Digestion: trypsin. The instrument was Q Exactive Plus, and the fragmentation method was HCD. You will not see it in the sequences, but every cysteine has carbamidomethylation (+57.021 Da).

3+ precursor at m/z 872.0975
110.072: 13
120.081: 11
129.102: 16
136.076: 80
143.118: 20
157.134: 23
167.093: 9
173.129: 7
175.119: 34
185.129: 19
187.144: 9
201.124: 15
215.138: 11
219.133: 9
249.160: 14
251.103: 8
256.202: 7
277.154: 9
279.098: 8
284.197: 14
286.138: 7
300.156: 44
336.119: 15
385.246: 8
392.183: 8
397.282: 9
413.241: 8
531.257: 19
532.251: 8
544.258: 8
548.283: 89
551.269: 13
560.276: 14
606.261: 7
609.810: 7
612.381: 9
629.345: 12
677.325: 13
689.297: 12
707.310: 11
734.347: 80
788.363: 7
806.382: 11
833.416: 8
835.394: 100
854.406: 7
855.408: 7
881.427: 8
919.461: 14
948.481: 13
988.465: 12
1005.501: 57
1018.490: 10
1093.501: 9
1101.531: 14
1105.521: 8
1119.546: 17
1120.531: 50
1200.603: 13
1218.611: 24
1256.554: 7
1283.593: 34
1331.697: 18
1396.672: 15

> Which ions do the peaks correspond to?
y1	175.12
y4	548.28
y5	677.33
y6	734.35
y7	835.39
y8	948.48
y9	1005.50
y10	1120.53
y11	1283.59
y12	1396.67
y19^2	1101.53
b2	185.13
b3	300.16
b4	413.24
b8	833.42
b11	1218.61
b11^2	609.81
b12	1331.70
y4-NH3	531.26
b11-H2O	1200.60
a2	157.13
a4	385.25
int LT-CO	187.14
int LT	215.14
int LY-CO	249.16
int YD-CO	251.10
int LY	277.15
int YD	279.10
int DGL	286.14
int YDG	336.12
int LYD	392.18
Imm-H	110.07
Imm-F	120.08
Imm-Y	136.08

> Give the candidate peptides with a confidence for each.
LADLPEHGQTRLYDGLTGEPFER
Confidence in the match: 99%
Also possible: n/a